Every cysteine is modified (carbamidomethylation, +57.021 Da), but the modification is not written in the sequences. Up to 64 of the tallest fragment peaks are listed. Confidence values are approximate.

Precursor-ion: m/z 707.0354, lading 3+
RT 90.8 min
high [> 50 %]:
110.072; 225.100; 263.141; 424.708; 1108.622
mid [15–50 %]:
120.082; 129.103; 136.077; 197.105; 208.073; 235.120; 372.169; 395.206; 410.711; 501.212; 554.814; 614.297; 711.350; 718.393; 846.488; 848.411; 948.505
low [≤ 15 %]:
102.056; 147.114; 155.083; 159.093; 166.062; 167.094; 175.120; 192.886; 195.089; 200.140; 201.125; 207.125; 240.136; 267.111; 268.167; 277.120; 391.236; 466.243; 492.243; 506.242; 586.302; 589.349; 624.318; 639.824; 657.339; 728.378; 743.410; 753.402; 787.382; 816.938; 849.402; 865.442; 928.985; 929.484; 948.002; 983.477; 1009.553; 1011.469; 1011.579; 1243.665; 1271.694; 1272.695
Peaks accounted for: 102.06: imm. E; 110.07: imm. H; 120.08: imm. F; 136.08: imm. Y; 155.08: int(PG); 197.11: a2; 207.13: int(PH-CO); 225.10: b2; 235.12: int(PH); 263.14: y2; 267.11: int(HQ(deam)); 268.17: int(PGL); 277.12: int(FE); 372.17: b3; 391.24: y3; 395.21: int(HQ(deam)K); 424.71: b7++; 466.24: int(AHQ(deam)K); 501.21: b4; 506.24: b8++; 554.81: y10++; 586.30: a5; 589.35: int(PGLLAH); 614.30: b5; 639.82: b11++; 657.34: y5; 711.35: b6; 728.38: y6; 753.40: y13++; 848.41: b7; 928.99: b16++; 929.48: b16++ isotope; 948.00: y16++; 948.51: y16++ isotope; 983.48: a8; 1011.47: b8; 1108.62: y10; 1271.69: y11; 1272.70: y11 isotope
Sequence: SHFELPHYPGLLAHQ(deam)KPF, firm, 99%
Modified residues: deamidation on Q15
Chemical formula: C102H143N25O25
Calculated monoisotopic mass: 2118.0687 Da
Intensity explained: 76%
Order taken from the database: S1-H2, P9-L11, H14-Q15, P17-F18

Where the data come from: Organism of origin: Homo sapiens. Recorded for this sample: material: saliva; clinical group: healthy; fraction: 1. Fragmentation was done with HCD.